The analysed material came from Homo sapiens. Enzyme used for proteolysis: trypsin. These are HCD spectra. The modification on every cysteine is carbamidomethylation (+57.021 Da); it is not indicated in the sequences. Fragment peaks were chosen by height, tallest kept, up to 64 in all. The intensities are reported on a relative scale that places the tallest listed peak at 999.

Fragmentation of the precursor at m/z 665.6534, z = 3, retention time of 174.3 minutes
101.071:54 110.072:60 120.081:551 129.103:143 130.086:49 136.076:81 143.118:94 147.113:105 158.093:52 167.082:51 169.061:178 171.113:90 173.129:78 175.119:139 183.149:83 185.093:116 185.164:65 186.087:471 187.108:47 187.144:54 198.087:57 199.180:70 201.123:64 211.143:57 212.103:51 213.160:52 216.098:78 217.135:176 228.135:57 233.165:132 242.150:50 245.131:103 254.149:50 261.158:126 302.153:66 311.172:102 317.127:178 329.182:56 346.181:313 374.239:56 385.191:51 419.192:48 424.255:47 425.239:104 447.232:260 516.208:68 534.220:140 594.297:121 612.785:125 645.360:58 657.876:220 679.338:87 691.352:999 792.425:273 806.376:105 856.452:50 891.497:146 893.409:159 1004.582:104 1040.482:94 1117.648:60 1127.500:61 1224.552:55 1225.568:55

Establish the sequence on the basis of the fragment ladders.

The precursor has m/z 665.6534 and charge 3+, which gives a neutral mass of 1993.938 Da.

y ions in order from the C-terminus, measured from water plus a proton (19.018):
y1 175.119: +156.101 = R
y? 346.181: +171.062 = a gap (could be G + N, in either order)
y? 447.232: +101.051 = T
y? 594.297: +147.065 = F
y? 691.352: +97.055 = P
y? 806.376: +115.024 = D
y? 893.409: +87.033 = S
y? 1040.482: +147.073 = F
y? 1127.500: +87.018 = S
y? 1224.552: +97.052 = P
Gap from the last y ion to MH+: 770.39 = an unread stretch

b-ion series, N-terminus onward, starting at 1.007 (a proton):
b2 186.087: +185.080 = a gap (could be A + N, or G + Q, in either order)
b3 317.127: +131.040 = M

Joining the ladders at b 317.127 and y 1224.552: 454.27 = an unread stretch

What the steps support is {185.080}M{454.27}PSFSDPFT{171.062}R; they leave the rest open.

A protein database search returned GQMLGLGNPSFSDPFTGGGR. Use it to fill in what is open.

GQ accounts for the 185.080 gap (calc. 185.080).
LGLGN accounts for the 454.27 gap (calc. 454.254).
GGG accounts for the 171.062 gap (calc. 171.064).
The whole peptide comes to 1993.932 Da, against 1993.938 measured.

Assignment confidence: firm
Annotation: 175.119 is y_1 +R | 346.181 is y_4 +GGG | 447.232 is y_5 +T | 594.297 is y_6 +F | 691.352 is y_7 +P | 806.376 is y_8 +D | 893.409 is y_9 +S | 1040.482 is y_10 +F | 1127.500 is y_11 +S | 1224.552 is y_12 +P | 612.785 is y_12++ | 186.087 is b_2 +GQ | 317.127 is b_3 +M | 169.061 is b_2-NH3 | 158.093 is a_2 | 143.118 is internal-LG-CO | 167.082 is internal-PS-H2O | 171.113 is internal-LG | 185.093 is internal-PS | 198.087 is internal-TGG-H2O | 212.103 is internal-NP | 216.098 is internal-TGG | 217.135 is internal-ML-CO | 228.135 is internal-GLG | 245.131 is internal-ML | 302.153 is internal-MLG | 419.192 is internal-PSFS | 534.220 is internal-PSFSD | 101.071 is imm(Q) | 120.081 is imm(F)